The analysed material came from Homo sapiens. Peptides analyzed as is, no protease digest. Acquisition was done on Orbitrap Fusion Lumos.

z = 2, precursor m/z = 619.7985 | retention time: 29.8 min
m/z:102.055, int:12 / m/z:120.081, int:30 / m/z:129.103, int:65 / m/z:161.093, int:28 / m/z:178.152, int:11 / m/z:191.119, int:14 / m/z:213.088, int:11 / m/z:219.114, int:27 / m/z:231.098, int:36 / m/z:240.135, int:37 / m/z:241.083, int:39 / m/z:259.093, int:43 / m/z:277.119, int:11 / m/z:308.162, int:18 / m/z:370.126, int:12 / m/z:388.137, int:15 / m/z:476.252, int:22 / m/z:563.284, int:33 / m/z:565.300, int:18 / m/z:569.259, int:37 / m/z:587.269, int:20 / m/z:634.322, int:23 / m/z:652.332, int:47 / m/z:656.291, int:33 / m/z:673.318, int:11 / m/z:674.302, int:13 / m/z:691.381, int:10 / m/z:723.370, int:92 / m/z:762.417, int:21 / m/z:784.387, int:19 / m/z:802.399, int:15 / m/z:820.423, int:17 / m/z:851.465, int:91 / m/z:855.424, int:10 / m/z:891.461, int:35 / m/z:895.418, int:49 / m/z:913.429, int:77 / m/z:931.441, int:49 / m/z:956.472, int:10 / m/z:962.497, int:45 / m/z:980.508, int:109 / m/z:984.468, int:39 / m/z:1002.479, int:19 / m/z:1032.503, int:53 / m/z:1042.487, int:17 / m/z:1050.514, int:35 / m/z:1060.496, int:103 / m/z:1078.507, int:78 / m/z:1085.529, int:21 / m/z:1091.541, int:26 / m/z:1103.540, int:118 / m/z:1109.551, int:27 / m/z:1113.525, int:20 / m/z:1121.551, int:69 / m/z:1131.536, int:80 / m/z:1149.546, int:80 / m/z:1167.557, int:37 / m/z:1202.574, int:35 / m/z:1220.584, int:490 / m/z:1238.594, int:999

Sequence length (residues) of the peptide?
11 residues in total.

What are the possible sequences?
1. EEEKASKEFAA | firm, 99%

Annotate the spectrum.
161.093 is y2, 308.162 is y3, 565.300 is y5, 652.332 is y6, 723.370 is y7, 851.465 is y8, 980.508 is y9, 1109.551 is y10, 259.093 is b2, 388.137 is b3, 587.269 is b5, 674.302 is b6, 802.399 is b7, 931.441 is b8, 1078.507 is b9, 1149.546 is b10, 634.322 is y6-H2O, 962.497 is y9-H2O, 1091.541 is y10-H2O, 241.083 is b2-H2O, 370.126 is b3-H2O, 569.259 is b5-H2O, 656.291 is b6-H2O, 784.387 is b7-H2O, 913.429 is b8-H2O, 1060.496 is b9-H2O, 1131.536 is b10-H2O, 102.055 is a1, 231.098 is a2, 1050.514 is a9, 1121.551 is a10, 1238.594 is precursor, 476.252 is int(KEFA), 120.081 is Imm-F

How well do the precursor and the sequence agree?
The calculated value is m/z 619.7986, and the resulting error is -0.2 ppm.